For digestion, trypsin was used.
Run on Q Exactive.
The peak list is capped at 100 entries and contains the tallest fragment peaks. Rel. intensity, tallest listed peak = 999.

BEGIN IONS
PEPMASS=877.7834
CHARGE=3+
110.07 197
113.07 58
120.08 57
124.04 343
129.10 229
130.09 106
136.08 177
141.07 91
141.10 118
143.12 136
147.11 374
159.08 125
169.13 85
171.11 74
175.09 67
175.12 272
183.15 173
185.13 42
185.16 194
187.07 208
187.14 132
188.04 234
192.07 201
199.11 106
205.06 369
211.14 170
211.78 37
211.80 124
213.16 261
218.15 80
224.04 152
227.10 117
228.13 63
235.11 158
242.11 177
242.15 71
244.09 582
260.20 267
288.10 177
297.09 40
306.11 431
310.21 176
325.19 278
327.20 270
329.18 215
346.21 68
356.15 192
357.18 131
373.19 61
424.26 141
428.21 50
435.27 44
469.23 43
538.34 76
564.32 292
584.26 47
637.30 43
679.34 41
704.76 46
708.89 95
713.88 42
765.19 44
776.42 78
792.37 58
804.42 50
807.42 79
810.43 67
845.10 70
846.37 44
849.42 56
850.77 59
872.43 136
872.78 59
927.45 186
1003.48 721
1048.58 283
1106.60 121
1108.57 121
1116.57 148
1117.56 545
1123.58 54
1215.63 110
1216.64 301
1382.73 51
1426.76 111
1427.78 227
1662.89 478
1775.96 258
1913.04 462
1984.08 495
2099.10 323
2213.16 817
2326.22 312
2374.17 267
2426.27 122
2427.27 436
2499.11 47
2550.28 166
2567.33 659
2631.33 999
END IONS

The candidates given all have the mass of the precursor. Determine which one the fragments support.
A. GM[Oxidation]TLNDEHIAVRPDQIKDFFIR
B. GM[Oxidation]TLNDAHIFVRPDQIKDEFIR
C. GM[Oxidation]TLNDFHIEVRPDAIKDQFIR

Answer B: GM[Oxidation]TLNDAHIFVRPDQIKDEFIR. b and y ions matched to peaks: 9 for A, 17 for B and 10 for C.

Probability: 99%
Identified fragments: 175.12 y1; 435.27 y3; 564.32 y4; 679.34 y5; 807.42 y6; 1048.58 y8; 708.89 y11^2+; 1662.89 y13; 1775.96 y14; 1913.04 y15; 1984.08 y16; 2099.10 y17; 2213.16 y18; 2326.22 y19; 2427.27 y20; 205.06 b2; 306.11 b3; 141.07 b2-64; 242.11 b3-64; 288.10 b3-18; 792.37 b8-64; 2631.33 parent; 329.18 TLN internal; 357.18 DQI internal; 110.07 H immonium; 120.08 F immonium